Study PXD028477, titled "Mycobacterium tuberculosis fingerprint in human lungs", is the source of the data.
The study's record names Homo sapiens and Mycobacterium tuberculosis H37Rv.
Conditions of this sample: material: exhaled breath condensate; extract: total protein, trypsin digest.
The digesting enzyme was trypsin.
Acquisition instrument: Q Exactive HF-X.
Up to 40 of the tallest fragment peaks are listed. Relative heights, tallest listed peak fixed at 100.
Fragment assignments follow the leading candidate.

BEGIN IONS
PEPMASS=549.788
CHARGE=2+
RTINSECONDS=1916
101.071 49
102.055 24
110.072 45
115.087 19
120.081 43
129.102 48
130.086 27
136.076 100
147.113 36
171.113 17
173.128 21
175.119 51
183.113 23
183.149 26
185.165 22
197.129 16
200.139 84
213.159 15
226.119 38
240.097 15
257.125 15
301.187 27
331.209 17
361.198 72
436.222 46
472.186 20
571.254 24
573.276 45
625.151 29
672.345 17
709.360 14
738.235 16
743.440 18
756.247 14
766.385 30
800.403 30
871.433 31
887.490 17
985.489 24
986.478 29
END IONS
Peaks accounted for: [(361.198, "y2"), (175.119, "y1"), (101.071, "Q immonium"), (573.276, "y4"), (800.403, "y6"), (985.489, "y8"), (672.345, "y5"), (171.113, "b2")]
Likeliest peptide: IGQQVPDWR, 0.99
Molecular formula: C49H75N15O14
Theoretical neutral mass: 1097.5618 Da
Intensity explained: 24%
Bonds covered: 7 of 8
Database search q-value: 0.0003
Protein match: NADPH oxidoreductase (Rv3230c, P9WNE9)
Position in protein: 245-253
Taxon: Mycobacterium tuberculosis
Stretches of unproven order: P6-D7